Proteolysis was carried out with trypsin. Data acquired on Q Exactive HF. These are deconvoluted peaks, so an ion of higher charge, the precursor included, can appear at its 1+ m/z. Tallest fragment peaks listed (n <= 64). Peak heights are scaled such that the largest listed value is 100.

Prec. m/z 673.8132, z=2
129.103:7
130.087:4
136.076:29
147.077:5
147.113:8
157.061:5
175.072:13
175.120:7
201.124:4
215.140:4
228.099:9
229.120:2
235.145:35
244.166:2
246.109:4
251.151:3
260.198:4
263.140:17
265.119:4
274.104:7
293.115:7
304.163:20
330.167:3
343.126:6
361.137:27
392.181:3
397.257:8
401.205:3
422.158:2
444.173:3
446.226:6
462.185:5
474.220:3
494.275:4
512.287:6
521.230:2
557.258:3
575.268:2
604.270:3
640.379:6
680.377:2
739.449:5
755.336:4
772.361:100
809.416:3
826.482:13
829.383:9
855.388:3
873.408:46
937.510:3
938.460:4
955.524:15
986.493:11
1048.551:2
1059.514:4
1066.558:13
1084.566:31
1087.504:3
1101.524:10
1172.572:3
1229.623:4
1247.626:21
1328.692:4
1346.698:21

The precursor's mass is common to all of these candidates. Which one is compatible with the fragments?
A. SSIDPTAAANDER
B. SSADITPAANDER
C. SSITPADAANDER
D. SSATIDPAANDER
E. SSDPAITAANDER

Answer: B

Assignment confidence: 0.99
Peak annotations:
| m/z | ion |
|---|---|
| 175.120 | y1 |
| 304.163 | y2 |
| 604.270 | y5 |
| 772.361 | y7 |
| 873.408 | y8 |
| 986.493 | y9 |
| 1101.524 | y10 |
| 175.072 | b2 |
| 246.109 | b3 |
| 361.137 | b4 |
| 474.220 | b5 |
| 575.268 | b6 |
| 755.336 | y7-NH3 |
| 157.061 | b2-H2O |
| 228.099 | b3-H2O |
| 343.126 | b4-H2O |
| 557.258 | b6-H2O |
| 147.077 | a2 |
| 446.226 | a5 |
| 201.124 | internal DI-CO |
| 215.140 | internal IT |
| 229.120 | internal DI |
| 274.104 | internal SAD |
| 330.167 | internal DIT |
| 401.205 | internal ADIT |